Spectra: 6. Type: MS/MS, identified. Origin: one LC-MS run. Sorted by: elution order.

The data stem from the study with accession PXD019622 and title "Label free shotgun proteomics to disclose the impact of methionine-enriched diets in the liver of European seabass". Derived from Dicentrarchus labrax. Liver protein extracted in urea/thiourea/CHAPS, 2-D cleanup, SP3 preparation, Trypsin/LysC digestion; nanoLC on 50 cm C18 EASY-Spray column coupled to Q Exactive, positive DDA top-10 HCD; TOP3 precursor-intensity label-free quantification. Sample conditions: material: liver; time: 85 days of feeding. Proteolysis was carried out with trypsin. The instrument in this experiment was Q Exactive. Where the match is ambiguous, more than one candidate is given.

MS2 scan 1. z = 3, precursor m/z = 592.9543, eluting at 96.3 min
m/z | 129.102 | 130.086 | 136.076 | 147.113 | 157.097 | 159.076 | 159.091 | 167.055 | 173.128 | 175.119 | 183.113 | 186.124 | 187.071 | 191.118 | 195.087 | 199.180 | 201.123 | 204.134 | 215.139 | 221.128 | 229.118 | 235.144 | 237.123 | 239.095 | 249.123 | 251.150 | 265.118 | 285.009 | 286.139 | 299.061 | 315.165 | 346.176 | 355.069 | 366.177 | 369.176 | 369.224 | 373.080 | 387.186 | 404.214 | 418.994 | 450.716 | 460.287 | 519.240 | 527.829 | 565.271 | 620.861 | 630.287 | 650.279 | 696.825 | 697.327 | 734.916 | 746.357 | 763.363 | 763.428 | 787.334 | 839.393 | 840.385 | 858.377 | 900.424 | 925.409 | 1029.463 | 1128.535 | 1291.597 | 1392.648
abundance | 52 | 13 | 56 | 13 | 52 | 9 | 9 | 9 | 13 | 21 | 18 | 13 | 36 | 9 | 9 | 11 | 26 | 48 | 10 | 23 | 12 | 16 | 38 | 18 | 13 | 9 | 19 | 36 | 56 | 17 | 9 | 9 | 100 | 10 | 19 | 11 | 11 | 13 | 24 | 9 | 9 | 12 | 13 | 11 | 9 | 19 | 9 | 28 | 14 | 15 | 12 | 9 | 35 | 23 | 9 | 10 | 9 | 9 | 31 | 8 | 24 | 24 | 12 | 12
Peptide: VGEVTYVEHLMDAEGK
Estimated probability: 99%
Other possibilities: none
Labelled peaks: {"Y immonium": 136.076, "b(3)": 286.139, "a(2)": 129.102, "b(2)": 157.097, "y(2)": 204.134, "internal TY-CO": 237.123, "internal GE": 187.071, "y(7)": 763.363, "y(8)": 900.424, "y(6)": 650.279, "internal VT": 201.123, "y(10)": 1128.535, "y(4)": 404.214, "y(9)": 1029.463, "internal TY": 265.118, "internal VT-H2O": 183.113, "y(12)++ M+1": 697.327, "y(12)++": 696.825, "internal VT-CO": 173.128, "y(4)-NH3": 387.186, "y(1)": 147.113, "y(1)-NH3": 130.086, "y(5)": 519.240, "y(2)-H2O": 186.124, "y(11)": 1291.597, "internal EV": 229.118, "y(12)": 1392.648, "internal VEH": 366.177, "y(15)++": 839.393, "internal HL": 251.150, "internal GE-CO": 159.076, "y(8)++": 450.716, "y(3)-H2O": 315.165, "y(13)++": 746.357}

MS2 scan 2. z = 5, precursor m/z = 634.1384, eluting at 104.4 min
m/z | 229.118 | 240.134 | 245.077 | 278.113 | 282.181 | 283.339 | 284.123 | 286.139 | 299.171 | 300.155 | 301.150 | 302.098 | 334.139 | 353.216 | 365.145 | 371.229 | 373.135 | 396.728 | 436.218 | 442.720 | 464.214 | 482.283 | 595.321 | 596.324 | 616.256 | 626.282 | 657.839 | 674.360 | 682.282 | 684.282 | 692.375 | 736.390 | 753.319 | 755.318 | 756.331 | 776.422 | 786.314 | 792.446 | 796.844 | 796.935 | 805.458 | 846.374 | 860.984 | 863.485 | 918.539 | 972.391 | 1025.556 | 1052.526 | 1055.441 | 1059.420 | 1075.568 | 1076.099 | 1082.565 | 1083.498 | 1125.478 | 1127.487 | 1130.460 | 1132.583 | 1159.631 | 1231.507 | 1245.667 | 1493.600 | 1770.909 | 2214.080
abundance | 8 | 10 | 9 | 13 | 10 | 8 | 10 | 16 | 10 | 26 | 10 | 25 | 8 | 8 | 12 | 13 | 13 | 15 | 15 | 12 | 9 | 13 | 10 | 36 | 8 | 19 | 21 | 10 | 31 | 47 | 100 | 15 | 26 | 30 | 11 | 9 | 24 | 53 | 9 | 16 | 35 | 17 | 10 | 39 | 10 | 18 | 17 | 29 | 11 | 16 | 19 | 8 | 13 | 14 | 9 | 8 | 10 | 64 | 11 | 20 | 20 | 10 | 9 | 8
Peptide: SIFGEDALANVSIEKPIHLGPDAPVNGHIR
Estimated probability: 90%
Other possibilities: none
Labelled peaks: {"y(11)": 1132.583, "y(7)": 792.446, "y(8)": 863.485, "y(5)": 596.324, "internal DAL": 300.155, "internal GED": 302.098, "y(12)": 1245.667, "y(10)": 1075.568, "y(19)++": 1025.556, "y(15)++": 796.935, "y(7)++": 396.728, "internal GEDA": 373.135, "internal IEK": 371.229, "y(4)": 482.283, "y(16)++": 860.984, "internal NVS": 301.150, "internal PDA": 284.123, "internal LAN": 299.171, "internal FGE": 334.139, "internal IEK-H2O": 353.216}

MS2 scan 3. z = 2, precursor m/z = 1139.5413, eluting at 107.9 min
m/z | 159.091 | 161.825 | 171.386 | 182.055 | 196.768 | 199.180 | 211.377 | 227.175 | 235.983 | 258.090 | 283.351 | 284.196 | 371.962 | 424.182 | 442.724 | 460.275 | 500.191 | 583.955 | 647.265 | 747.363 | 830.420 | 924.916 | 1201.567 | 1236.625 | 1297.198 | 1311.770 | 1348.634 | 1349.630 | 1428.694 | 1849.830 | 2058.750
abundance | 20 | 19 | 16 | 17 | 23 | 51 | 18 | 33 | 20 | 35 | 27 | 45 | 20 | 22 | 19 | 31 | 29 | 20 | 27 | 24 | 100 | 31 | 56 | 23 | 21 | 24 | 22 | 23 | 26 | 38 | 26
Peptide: ILGFPC(cam)NQFGGQEPGTDAEIK
Estimated probability: 90%
Other possibilities: none
Labelled peaks: {"y(8)": 830.420, "y(12)": 1201.567, "a(2)": 199.180, "b(3)": 284.196, "b(2)": 227.175, "y(4)": 460.275, "internal PC(cam)NQ": 500.191, "y(13) M+1": 1349.630, "y(13)": 1348.634}

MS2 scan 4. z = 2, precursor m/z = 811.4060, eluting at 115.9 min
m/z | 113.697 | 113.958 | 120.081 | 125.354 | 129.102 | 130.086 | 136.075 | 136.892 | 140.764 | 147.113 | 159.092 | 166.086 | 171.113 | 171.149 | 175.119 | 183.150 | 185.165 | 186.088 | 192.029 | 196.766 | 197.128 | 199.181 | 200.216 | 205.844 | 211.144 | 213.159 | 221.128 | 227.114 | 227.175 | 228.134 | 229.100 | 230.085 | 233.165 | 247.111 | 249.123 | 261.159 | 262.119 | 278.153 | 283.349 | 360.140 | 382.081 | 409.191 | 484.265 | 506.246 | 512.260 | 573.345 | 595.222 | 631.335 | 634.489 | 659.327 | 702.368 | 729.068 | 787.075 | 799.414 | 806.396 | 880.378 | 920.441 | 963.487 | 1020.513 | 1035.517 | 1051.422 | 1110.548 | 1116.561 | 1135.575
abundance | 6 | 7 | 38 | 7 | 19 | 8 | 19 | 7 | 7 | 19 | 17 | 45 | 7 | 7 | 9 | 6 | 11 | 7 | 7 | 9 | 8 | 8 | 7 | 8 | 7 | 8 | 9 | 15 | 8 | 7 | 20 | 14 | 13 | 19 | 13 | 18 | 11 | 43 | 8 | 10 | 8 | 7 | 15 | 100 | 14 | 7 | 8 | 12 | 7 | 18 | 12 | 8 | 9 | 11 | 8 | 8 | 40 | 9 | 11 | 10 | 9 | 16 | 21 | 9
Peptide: FGGLHFFNPVPMMK
Estimated probability: 99%
Other possibilities: none
Labelled peaks: {"y(4)": 506.246, "y(2)": 278.153, "b(8)": 920.441, "F immonium": 120.081, "b(10)": 1116.561, "internal PM": 229.100, "y(1)-H2O": 129.102, "y(1)": 147.113, "b(6)": 659.327, "y(9)": 1110.548, "a(5)": 484.265, "b(5)": 512.260, "a(6)": 631.335, "y(6)": 702.368, "b(3)": 262.119, "internal PMM": 360.140, "y(8)": 963.487, "b(7)": 806.396, "y(1)-NH3": 130.086, "internal PV": 197.128, "y(3)": 409.191, "internal GL": 171.113, "internal GGL": 228.134}

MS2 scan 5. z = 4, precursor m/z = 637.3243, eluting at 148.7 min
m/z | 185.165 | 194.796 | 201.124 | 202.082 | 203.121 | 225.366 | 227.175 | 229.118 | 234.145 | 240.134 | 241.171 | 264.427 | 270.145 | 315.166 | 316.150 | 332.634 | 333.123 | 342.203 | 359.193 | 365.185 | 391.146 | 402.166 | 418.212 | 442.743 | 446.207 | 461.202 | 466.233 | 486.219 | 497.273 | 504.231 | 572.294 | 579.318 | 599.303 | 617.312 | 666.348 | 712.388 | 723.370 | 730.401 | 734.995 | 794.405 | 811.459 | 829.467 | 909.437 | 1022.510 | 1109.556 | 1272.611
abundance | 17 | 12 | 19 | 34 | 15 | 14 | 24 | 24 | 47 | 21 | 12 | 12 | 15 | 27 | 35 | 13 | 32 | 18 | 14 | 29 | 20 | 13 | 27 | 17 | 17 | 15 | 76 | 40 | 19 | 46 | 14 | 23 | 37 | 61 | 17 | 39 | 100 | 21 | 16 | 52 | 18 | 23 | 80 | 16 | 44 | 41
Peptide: TSSDLLLVMSNLYSLDAGSLTMSK
Estimated probability: 99%
Other possibilities: none
Labelled peaks: {"y(7)": 723.370, "y(9)": 909.437, "y(4)": 466.233, "b(6)": 617.312, "y(8)": 794.405, "y(2)": 234.145, "b(5)": 504.231, "y(11)": 1109.556, "y(12)": 1272.611, "b(5)-H2O": 486.219, "b(7)-H2O": 712.388, "b(6)-H2O": 599.303, "internal SDL": 316.150, "internal SN": 202.082, "internal MSN": 333.123, "y(3)": 365.185, "internal SNL": 315.166, "internal LL": 227.175, "internal DL": 229.118, "b(8)": 829.467, "y(5)": 579.318, "b(7)": 730.401, "b(4)": 391.146, "internal SL": 201.124, "b(8)-H2O": 811.459, "internal DLL": 342.203, "internal MSNL": 446.207, "y(6)": 666.348, "y(10)": 1022.510, "internal GSLT": 359.193}

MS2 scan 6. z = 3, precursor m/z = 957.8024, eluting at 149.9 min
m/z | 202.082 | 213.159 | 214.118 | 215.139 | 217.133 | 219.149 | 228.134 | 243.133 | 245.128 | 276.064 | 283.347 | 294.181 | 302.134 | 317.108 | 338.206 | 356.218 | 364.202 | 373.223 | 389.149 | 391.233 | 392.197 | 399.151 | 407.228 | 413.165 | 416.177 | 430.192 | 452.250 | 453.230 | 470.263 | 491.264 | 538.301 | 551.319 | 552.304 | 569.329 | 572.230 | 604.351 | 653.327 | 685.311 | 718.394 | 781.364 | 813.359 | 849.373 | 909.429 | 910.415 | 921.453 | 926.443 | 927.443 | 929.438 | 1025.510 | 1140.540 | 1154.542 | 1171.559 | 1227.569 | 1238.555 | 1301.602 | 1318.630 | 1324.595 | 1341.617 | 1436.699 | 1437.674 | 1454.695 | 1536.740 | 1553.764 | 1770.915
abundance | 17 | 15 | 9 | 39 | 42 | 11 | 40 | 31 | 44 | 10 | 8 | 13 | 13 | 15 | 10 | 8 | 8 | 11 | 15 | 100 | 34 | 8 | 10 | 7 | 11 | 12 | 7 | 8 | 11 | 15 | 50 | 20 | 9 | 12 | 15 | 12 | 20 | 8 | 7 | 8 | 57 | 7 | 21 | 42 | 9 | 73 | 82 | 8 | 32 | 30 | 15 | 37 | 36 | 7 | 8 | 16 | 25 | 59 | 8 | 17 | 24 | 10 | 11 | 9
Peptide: ELLNVDNEPFFVLNSDVIC(cam)DFPFK
Estimated probability: 99%
Other possibilities: none
Labelled peaks: {"y(3)": 391.233, "b(8)": 927.443, "y(7)": 926.443, "y(11)": 1341.617, "y(6)": 813.359, "y(4)": 538.301, "internal PF": 245.128, "internal PF-CO": 217.133, "b(8)-NH3": 910.415, "internal LN": 228.134, "a(2)": 215.139, "b(10)": 1171.559, "y(10)": 1227.569, "internal PFF": 392.197, "y(8)": 1025.510, "b(2)": 243.133, "y(9)": 1140.540, "y(11)-NH3": 1324.595, "y(12)": 1454.695, "b(8)-H2O": 909.429, "y(5)": 653.327, "b(5)-H2O": 551.319, "y(12)-NH3": 1437.674, "internal NS": 202.082, "b(11)": 1318.630, "internal PFFV": 491.264, "internal NSD": 317.108, "internal IC(cam)D": 389.149, "b(10)-NH3": 1154.542, "internal VL": 213.159, "y(2)": 294.181, "internal SDV": 302.134, "internal PFFVL": 604.351, "b(5)": 569.329, "internal LNSD": 430.192, "b(4)": 470.263, "y(3)-H2O": 373.223, "internal NSDV": 416.177, "y(13)": 1553.764, "internal C(cam)D": 276.064, "y(13)-NH3": 1536.740, "b(3)-H2O": 338.206, "internal NV": 214.118, "b(5)-NH3": 552.304, "b(11)-NH3": 1301.602, "b(7)-NH3": 781.364, "b(4)-NH3": 453.230, "b(3)": 356.218, "b(4)-H2O": 452.250, "internal PFFVLN": 718.394}